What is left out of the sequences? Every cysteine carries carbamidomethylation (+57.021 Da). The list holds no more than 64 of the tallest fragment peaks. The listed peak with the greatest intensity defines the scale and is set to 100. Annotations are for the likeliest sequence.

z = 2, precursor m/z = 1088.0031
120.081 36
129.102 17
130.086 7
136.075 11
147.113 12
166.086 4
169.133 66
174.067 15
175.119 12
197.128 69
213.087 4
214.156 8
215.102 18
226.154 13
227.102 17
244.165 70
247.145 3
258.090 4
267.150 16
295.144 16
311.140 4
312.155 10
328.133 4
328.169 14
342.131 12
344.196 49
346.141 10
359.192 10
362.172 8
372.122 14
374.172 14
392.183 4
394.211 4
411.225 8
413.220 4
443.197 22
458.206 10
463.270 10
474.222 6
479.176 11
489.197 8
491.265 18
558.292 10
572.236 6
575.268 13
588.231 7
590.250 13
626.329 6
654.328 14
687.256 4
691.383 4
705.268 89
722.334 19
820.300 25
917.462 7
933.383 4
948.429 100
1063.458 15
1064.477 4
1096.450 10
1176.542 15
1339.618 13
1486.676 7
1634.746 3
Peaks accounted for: 120.081 Imm-F, 129.102 y1-18, 130.086 y1-17, 136.075 Imm-Y, 147.113 y1, 215.102 b2, 226.154 y2-18, 244.165 y2, 328.133 b3-18, 328.169 internal-MPV, 342.131 internal-DPE, 344.196 internal-PVF, 346.141 b3, 359.192 y3, 374.172 internal-PEF, 392.183 internal-YID, 394.211 internal-VFF, 443.197 b4, 458.206 internal-FFY, 474.222 y4, 479.176 internal-FTDD, 489.197 internal-DPEF, 491.265 internal-PVFF, 575.268 y5, 590.250 internal-PEFTD, 654.328 internal-PVFFY, 705.268 internal-PEFTDD, 722.334 y6, 948.429 y8, 1063.458 y9, 1176.542 y10, 1339.618 y11, 1486.676 y12
Sequences that fit:
  VDMPVFFYIDPEFTDDPK: high
Mods: none
Monoisotopic mass: 2173.9918 Da
Error: -0.1 ppm
Share of listed intensity explained: 64%
Cleavages seen: 14 of 17
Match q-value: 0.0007
Source protein: Cytochrome c oxidase assembly protein COX11, mitochondrial (LOC118272908, A0A2H1V4J2)
Position in protein: 187-204
Organism: Spodoptera frugiperda
Neutral mass: 2173.992 Da

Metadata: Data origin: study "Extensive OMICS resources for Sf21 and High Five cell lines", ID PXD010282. The study's record names Spodoptera frugiperda and Trichoplusia ni. Conditions of this sample: strain: Sf21; material: cells; extract: tryptic peptides, high pH reversed-phase prefractionated; method: MaxQuant Andromeda peak list, HCD FTMS. Digestion protease: trypsin. Peaks come from MaxQuant's processed lists, in which most multiply charged fragments are given as 1+.